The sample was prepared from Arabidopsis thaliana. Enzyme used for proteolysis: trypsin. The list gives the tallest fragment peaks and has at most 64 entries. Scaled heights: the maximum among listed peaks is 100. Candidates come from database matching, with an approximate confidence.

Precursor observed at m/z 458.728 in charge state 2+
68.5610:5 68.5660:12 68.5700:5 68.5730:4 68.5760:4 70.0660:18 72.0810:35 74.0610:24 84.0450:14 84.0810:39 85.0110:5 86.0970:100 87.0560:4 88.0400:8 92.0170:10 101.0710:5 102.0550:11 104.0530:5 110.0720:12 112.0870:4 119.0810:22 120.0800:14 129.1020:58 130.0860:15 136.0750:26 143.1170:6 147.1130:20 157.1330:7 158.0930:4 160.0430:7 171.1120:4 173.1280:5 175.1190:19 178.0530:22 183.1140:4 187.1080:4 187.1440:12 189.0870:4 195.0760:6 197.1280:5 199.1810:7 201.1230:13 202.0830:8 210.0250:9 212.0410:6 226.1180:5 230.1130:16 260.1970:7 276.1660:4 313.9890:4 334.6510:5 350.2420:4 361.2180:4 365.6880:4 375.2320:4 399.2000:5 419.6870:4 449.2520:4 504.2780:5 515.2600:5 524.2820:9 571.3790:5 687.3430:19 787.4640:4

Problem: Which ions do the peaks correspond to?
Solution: y1 +R (175.1190) | y3 +SV (361.2180) | y4 +Y (524.2820) | y5 +Y (687.3430) | b2 +TQ (230.1130) | y1-NH3 (158.0930) | y6-H2O++ (399.2000) | a1 (74.0610) | V immonium (72.0810) | Q-NH3 immonium (84.0450) | Q immonium (101.0710) | R-NH3 immonium (112.0870) | Y immonium (136.0750)

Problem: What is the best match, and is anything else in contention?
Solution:
1. TQYYSVR	0.98

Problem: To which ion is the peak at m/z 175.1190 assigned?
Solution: The ion y1 gives the peak at m/z 175.1190; it corresponds to the last residue (R), charge 1+.

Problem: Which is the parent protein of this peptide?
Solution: Auxin transport protein BIG (BIG, Q9SRU2), residues 3037 to 3043 (not unique: other genes encoding it, 4).

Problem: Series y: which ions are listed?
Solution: y1, y3, y4 and y5.

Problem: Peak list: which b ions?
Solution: b2.